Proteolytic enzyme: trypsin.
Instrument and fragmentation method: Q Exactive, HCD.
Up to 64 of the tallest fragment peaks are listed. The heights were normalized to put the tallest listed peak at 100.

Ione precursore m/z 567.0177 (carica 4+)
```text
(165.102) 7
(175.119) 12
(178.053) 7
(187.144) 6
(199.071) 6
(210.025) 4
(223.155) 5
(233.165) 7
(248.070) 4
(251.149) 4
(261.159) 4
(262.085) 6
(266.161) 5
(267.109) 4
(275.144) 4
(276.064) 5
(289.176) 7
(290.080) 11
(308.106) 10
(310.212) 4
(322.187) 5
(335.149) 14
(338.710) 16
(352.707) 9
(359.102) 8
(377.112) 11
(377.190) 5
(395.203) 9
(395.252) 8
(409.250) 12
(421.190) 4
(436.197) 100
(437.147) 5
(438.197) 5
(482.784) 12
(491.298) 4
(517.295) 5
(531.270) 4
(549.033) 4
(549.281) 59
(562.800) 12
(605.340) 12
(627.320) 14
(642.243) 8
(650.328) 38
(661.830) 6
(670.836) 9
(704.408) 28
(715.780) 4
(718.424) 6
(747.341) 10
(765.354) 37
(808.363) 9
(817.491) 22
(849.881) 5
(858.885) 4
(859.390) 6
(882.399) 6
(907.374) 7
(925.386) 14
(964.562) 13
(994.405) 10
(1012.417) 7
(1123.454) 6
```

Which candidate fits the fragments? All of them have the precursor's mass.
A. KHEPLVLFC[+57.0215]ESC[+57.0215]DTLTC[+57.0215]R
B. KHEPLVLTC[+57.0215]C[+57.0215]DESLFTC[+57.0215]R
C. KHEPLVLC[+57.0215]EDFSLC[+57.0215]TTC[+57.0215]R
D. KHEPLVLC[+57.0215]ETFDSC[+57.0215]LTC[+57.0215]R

Option A. Counting the matched b and y ions gives 23 for A, 10 for B, 10 for C and 13 for D.

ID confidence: 0.99
Fragment annotation: {"436.197": "y3", "549.281": "y4", "650.328": "y5", "765.354": "y6", "704.408": "b6", "817.491": "b7", "335.149": "y2", "627.320": "b10^2", "925.386": "y7", "964.562": "b8", "409.250": "b7^2", "562.800": "b9^2", "482.784": "b8^2", "175.119": "y1", "605.340": "b5", "290.080": "C[+57.0215]E internal", "377.112": "C[+57.0215]ES internal", "994.405": "y8-18", "308.106": "FC[+57.0215] internal", "747.341": "y6-18", "670.836": "b11^2", "395.203": "b3", "352.707": "b6^2", "808.363": "b13^2", "359.102": "C[+57.0215]ES-18 internal", "642.243": "y10-18^2", "233.165": "LF-28 internal", "1012.417": "y8", "907.374": "y7-18", "661.830": "b11-18^2", "262.085": "TC[+57.0215] internal", "1123.454": "y9-18", "859.390": "b14^2 iso1", "849.881": "b14-18^2", "276.064": "C[+57.0215]D internal", "266.161": "b2", "377.190": "b3-18", "437.147": "FC[+57.0215]E internal", "858.885": "b14^2", "275.144": "y4^2", "267.109": "HE internal", "248.070": "SC[+57.0215] internal", "261.159": "LF internal", "715.780": "y11-18^2", "310.212": "PLV internal", "421.190": "LFC[+57.0215] internal", "531.270": "y4-18"}